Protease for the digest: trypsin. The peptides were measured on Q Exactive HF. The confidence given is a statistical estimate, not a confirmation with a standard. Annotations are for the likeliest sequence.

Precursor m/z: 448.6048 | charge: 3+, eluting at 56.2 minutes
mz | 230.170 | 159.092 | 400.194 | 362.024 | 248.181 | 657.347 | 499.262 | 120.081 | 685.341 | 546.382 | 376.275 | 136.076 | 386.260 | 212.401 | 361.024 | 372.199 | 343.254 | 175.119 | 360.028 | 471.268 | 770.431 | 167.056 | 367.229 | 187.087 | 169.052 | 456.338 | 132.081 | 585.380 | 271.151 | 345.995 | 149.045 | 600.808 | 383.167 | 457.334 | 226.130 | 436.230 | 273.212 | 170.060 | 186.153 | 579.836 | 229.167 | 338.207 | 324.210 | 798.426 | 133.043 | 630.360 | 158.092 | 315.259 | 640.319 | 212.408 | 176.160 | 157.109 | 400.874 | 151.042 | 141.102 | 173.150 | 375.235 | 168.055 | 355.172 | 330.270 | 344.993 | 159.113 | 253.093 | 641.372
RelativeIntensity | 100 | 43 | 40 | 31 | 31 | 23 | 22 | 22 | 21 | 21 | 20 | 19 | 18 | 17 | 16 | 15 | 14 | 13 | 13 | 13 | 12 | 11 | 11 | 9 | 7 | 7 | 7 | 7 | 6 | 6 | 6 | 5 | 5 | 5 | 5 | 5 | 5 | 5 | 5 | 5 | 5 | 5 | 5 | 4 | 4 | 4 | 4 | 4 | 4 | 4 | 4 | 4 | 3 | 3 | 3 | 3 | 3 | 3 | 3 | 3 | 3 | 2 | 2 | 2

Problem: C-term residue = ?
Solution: Alanine, i.e. A.

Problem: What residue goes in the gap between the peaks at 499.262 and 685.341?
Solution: Gap: 186.079 | Match: tryptophan (W) | Residue mass: 186.079

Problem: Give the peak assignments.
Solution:
159.092,immonium W
230.170,tag ion
271.151,b2
372.199,a3
383.167,b3-NH3
400.194,b3
471.268,a4
499.262,b4
546.382,y3
657.347,a5
685.341,b5
770.431,a6
798.426,b6

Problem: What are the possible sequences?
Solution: RNEVWLVK[TMT6plex]A
Certainty: confident, 98%

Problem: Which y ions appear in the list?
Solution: y3.

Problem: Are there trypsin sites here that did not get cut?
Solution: Missed sites: 2, after R1 and K8.

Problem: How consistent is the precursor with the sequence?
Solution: We calculate m/z 448.6047, so the error is +0.1 ppm.